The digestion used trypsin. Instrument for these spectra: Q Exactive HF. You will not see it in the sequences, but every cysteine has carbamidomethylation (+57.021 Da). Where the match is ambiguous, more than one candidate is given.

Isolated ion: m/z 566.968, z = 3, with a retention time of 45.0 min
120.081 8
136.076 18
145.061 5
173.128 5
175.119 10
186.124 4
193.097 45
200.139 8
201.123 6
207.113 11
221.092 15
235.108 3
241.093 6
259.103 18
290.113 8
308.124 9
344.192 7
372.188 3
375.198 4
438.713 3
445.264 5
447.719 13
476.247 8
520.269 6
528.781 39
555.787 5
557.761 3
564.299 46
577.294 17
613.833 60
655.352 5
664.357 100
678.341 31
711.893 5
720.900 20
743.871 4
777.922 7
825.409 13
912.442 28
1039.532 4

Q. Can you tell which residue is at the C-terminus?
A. Arginine (R).

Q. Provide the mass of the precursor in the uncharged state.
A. 1697.882 Da, calculated as (m/z − 1.00728) × 3.

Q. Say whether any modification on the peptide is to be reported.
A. Nope.

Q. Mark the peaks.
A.
m/z 664.357: y12++
m/z 613.833: y11++
m/z 564.299: y10++
m/z 528.781: y9++
m/z 720.900: y13++
m/z 259.103: b3
m/z 175.119: y1
m/z 777.922: y14++
m/z 344.192: a4
m/z 201.123: int(TV)
m/z 520.269: y9-NH3++
m/z 241.093: b3-H2O
m/z 555.787: y10-NH3++
m/z 445.264: y3
m/z 145.061: b2
m/z 173.128: int(TV-CO)
m/z 711.893: y13-H2O++
m/z 655.352: y12-H2O++
m/z 1039.532: y9-NH3
m/z 372.188: b4

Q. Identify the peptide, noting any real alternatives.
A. GSNLTVAPVVNSDNRR
Match confidence: secure, 99%
Alternatives: none
Probable second peptide in the scan: GYSFTTTAER [z=2] - b2 221.092, b3 308.124, y3 375.198, y4 476.247, y5 577.294, y6 678.341, y7 825.409, y8 912.442